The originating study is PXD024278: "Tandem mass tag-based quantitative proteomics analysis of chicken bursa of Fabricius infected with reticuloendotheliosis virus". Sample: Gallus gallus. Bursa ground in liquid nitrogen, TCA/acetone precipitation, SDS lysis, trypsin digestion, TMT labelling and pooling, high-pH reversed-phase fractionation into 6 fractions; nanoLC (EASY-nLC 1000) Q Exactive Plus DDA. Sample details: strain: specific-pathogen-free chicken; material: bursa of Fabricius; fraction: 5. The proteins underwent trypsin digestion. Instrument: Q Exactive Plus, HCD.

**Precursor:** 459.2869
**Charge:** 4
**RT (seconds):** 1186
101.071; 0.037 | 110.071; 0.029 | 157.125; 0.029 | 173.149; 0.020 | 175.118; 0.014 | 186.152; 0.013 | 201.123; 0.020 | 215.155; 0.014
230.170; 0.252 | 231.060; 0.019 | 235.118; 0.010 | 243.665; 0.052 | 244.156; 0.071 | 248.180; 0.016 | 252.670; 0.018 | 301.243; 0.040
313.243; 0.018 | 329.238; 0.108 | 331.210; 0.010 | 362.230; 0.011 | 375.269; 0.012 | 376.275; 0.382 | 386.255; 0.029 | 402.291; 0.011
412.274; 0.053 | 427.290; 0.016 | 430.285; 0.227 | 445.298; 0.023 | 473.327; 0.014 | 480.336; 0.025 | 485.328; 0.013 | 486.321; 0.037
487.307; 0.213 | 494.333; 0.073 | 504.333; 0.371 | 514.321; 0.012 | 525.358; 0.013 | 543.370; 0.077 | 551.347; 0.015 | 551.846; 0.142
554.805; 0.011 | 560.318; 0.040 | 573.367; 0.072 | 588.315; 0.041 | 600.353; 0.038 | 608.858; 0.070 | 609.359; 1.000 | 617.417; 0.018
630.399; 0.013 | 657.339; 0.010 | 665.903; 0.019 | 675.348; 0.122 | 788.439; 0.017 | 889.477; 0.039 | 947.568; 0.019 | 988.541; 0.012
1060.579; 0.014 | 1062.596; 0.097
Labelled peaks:
* 376.28 = y1
* 504.33 = y2
* 252.67 = y2++
* 617.42 = y3
* 329.24 = b1
* 430.29 = b2
* 543.37 = b3
* 630.40 = b4
* 494.33 = b5++
* 551.85 = b6++
* 609.36 = b7++
* 665.90 = b8++
* 486.32 = y2-H2O
* 487.31 = y2-NH3
* 244.16 = y2-NH3++
* 412.27 = b2-H2O
* 525.36 = b3-H2O
* 485.33 = b5-H2O++
* 600.35 = b7-H2O++
* 301.24 = a1
* 402.29 = a2
* 201.12 = internal LS
* 231.06 = internal DD
* 445.30 = internal SK[+229.1629]
* 588.32 = internal K[+229.1629]DD
* 675.35 = internal SK[+229.1629]DD
* 101.07 = immonium Q
* 230.17 = intact tag
What it could be:
1. [+229.1629]-VTLSK[+229.1629]DDIQK[+229.1629]: 99%
Formula: C73[13C]12H147N16[15N]3O24
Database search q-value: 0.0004
Neutral mass: 1833.118 Da
Stretches of unproven order: none